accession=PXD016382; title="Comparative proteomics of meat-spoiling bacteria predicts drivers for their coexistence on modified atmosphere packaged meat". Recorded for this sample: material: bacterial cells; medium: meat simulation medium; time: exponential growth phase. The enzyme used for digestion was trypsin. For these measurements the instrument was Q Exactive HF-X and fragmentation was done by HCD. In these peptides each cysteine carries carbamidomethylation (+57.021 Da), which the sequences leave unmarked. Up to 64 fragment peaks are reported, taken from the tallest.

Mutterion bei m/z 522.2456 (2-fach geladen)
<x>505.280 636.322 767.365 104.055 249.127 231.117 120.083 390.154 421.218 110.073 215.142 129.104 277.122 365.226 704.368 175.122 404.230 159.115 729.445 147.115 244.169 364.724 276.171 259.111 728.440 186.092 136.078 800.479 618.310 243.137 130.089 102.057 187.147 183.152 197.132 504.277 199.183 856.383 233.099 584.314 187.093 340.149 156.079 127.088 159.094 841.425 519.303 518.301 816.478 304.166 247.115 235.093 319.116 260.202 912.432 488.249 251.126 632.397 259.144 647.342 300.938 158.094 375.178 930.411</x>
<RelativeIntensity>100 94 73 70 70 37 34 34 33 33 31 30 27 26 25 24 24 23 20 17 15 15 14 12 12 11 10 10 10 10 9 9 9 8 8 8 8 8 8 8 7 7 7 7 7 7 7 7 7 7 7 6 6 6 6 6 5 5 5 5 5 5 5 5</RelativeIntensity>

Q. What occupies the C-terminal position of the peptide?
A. R, that is, arginine.

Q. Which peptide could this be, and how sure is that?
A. EFMMTQTR (prob. 99%)

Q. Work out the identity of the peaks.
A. a1 (102.057), immonium M (104.055), immonium F (120.083), y1-NH3 (158.094), y1 (175.122), MT internal (233.099), a2 (249.127), b2-H2O (259.111), y2-NH3 (259.144), y2 (276.171), b2 (277.122), y6-H2O(2+) (375.178), b3-H2O (390.154), y3 (404.230), y4-NH3 (488.249), y4 (505.280), y5-H2O (618.310), y5 (636.322), y6 (767.365)

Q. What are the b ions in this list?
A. b2.